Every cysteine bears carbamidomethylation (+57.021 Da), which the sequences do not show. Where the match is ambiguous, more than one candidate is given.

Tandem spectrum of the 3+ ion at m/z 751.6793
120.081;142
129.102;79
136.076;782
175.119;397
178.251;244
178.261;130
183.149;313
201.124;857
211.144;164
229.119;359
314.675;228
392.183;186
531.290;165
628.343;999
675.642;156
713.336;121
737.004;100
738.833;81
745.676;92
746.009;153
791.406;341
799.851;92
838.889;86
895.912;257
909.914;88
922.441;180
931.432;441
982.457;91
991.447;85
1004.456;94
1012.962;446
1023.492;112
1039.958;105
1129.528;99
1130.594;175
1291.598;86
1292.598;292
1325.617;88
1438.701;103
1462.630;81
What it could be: no confident match
Precursor neutral mass: 2252.016 Da

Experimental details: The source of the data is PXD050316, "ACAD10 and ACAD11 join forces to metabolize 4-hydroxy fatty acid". The sample is from Homo sapiens. Proteolysis: trypsin. MS instrument: Orbitrap Fusion Lumos | fragmentation: HCD.